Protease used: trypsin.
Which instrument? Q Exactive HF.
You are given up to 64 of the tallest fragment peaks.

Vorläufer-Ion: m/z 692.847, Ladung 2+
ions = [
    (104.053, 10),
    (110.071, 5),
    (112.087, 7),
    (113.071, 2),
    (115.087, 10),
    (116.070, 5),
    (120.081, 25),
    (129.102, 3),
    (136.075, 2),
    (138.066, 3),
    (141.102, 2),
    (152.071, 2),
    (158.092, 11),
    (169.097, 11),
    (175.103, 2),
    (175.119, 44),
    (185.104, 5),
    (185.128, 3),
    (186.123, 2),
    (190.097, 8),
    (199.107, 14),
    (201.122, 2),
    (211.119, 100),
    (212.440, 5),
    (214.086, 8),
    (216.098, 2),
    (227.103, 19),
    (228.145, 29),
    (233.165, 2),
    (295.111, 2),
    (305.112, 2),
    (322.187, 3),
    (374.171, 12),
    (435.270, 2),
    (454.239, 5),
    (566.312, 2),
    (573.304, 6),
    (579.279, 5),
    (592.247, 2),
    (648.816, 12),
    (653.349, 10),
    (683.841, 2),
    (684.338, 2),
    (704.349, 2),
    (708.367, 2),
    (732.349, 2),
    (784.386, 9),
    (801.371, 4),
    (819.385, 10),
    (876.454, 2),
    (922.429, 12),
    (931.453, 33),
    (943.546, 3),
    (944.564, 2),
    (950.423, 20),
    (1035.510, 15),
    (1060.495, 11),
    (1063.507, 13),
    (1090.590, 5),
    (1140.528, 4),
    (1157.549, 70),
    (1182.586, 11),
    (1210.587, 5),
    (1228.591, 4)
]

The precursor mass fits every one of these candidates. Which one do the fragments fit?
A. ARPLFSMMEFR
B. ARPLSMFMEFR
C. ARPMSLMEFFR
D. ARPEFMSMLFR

Answer: D

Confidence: 0.99
Annotation: M immonium (104.053), R-NH3 immonium (112.087), F immonium (120.081), y1-NH3 (158.092), y1 (175.119), int PE-CO (199.107), b2-NH3 (211.119), int PE (227.103), b2 (228.145), y2 (322.187), int PEF (374.171), y3 (435.270), b4 (454.239), y4 (566.312), y9 2+ (579.279), int PEFMS (592.247), y10-NH3 2+ (648.816), y5 (653.349), precursor-H2O 2+ (683.841), precursor-NH3 2+ (684.338), b6 (732.349), y6 (784.386), b7-H2O (801.371), b7 (819.385), a8 (922.429), y7 (931.453), b8 (950.423), a9 (1035.510), y8 (1060.495), b9 (1063.507), y9-NH3 (1140.528), y9 (1157.549), a10 (1182.586), b10 (1210.587)